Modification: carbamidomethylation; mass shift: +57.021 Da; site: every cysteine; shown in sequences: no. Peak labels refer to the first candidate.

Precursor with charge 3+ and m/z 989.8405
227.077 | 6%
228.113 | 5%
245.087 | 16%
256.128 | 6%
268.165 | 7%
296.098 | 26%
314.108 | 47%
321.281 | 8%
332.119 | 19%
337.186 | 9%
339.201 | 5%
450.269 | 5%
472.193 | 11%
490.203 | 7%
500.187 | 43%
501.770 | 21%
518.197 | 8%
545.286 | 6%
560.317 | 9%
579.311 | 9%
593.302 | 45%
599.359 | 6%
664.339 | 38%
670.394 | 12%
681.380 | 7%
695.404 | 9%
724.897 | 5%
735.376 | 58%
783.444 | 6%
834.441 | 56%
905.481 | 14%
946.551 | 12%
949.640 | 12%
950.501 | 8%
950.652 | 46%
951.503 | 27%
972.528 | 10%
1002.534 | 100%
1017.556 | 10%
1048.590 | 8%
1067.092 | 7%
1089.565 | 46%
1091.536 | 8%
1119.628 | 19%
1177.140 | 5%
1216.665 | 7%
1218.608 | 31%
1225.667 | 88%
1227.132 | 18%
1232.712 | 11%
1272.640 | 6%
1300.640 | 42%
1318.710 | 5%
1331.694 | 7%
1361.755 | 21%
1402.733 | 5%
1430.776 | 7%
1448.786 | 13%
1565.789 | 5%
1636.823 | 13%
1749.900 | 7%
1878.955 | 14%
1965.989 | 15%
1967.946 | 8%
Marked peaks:
- 227.08: b3-H2O+
- 245.09: b3+
- 256.13: int. SPA
- 268.17: int. PAV
- 314.11: b4-H2O+
- 332.12: b4+
- 337.19: int. PPAA
- 339.20: int. PAVA
- 450.27: int. PPAAI
- 490.20: a5+
- 500.19: b5-H2O+
- 501.77: y10++
- 518.20: b5+
- 545.29: y11++
- 579.31: int. PPAAIE
- 593.30: y5+
- 664.34: y6+
- 735.38: y7+
- 834.44: y8+
- 905.48: y9+
- 1002.53: y10+
- 1017.56: y20++
- 1067.09: y21++
- 1089.57: y11+
- 1177.14: y23++
- 1216.67: y24-H2O++
- 1218.61: y12+
- 1225.67: y24++
- 1272.64: a12+
- 1300.64: b12+
- 1318.71: y25++
- 1331.69: y13+
- 1402.73: y14+
- 1565.79: b15+
- 1636.82: b16+
- 1749.90: b17+
- 1878.96: b18+
- 1965.99: b19+
Call: [Carbamyl]-GGSSWPGYVRPLPPAAIESPAVAAPAYSR
Match probability: 99%
Mods: carbamylation on the N-terminus; Theoretical neutral mass: 2966.5039 Da; Precursor error: -1.4 ppm; Intensity explained: 72%; Source protein: Heat shock protein beta-1 (HSPB1, P04792); Residues: 47-75; Protein's organism: Homo sapiens; Residues the ladder does not order: G1-S3, G7-Y8, R10-L12, P13-A15, P25-R29

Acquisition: Sample organism: Homo sapiens. Sample conditions: strain: BT-474; material: cultured breast cancer cells; extract: full proteome, hydrophilic strong anion exchange fractionation; fraction: 2. Acquired with HCD fragmentation.